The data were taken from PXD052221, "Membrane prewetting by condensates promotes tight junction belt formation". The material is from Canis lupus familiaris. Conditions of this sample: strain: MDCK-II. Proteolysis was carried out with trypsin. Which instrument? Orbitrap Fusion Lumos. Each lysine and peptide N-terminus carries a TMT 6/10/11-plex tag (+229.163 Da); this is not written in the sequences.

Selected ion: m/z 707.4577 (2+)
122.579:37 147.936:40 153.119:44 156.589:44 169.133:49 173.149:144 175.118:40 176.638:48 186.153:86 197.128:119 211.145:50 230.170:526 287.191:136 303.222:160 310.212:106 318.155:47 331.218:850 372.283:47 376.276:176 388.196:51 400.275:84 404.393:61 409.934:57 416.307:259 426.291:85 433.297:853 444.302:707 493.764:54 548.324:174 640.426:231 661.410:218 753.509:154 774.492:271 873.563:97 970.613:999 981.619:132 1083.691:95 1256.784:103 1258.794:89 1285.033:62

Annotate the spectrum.
169.13 = internal-PV-CO, 197.13 = internal-PV, 211.15 = internal-IP, 230.17 = intact tag, 303.22 = a1, 310.21 = internal-IPV, 331.22 = b1, 376.28 = y1, 416.31 = a2, 426.29 = b2-H2O, 433.30 = y2, 444.30 = b2, 548.32 = y3, 640.43 = b4, 661.41 = y4, 753.51 = b5, 774.49 = y5, 873.56 = y6, 970.61 = y7, 981.62 = b7, 1083.69 = y8

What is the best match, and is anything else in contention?
1. TIPVILDGK: confident, 99%